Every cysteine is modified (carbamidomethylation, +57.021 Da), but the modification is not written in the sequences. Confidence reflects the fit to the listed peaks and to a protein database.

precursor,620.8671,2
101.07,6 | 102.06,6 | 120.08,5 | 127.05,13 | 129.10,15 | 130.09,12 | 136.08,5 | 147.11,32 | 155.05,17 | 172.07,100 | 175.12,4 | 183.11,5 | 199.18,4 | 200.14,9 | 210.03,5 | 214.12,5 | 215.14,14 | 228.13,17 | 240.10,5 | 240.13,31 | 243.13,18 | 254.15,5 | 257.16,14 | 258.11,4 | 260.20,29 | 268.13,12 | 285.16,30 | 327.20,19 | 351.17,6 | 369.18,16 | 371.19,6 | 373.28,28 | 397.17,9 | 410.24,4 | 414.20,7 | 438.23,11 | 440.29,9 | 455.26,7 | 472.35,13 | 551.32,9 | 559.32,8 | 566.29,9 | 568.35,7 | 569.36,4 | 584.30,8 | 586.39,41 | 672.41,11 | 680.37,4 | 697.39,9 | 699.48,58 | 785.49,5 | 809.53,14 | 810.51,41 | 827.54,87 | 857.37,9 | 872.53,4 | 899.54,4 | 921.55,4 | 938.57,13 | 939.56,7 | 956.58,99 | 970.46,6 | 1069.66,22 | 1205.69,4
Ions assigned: no ion series assigned
Proposed peptide: no reliable match
Observed mass: 1239.720 Da

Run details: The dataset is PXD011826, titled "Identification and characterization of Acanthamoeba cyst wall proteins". Species of origin: Acanthamoeba castellanii str. Neff. Sample conditions: strain: Neff; material: purified mature cyst walls. Digestion enzyme: trypsin.